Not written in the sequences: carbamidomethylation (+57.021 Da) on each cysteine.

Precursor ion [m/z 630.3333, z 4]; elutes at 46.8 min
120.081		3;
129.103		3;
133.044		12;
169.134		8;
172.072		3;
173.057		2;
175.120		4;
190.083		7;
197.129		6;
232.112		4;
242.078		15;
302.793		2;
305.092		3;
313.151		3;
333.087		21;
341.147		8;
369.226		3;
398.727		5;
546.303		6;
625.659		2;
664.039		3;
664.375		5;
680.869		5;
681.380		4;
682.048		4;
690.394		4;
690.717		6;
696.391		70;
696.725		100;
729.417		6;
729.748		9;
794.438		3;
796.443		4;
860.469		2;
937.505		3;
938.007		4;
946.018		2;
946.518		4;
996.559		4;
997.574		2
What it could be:
#1 DGCVPVFQVRPTAPPTPSSRPPR	probable, 90%
Formula: C110H176N34O32S
Mass error: +5.2 ppm
Matched intensity: 76%
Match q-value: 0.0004
Neutral mass: 2517.304 Da
Order not shown by the fragments: D1-G2, F7-R10, P11-A13, P14-T16, P17-R20
Fragment annotation:
mz,ion
175.120,y1
369.226,y3
796.443,y7
398.727,y7++
546.303,y10++
680.869,y13++
946.018,y17++
664.039,y18+++
696.391,y19+++
729.417,y20+++
173.057,b2
333.087,b3
681.380,y6-H2O
937.505,y17-NH3++
305.092,a3
120.081,F immonium
133.044,C(cam) immonium
664.375,y18+++ isotope
696.725,y19+++ isotope
729.748,y20+++ isotope
938.007,y17-NH3++ isotope
946.518,y17++ isotope

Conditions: The study's record names Mus musculus and Rattus norvegicus. The digestion used trypsin. Acquired with HCD fragmentation.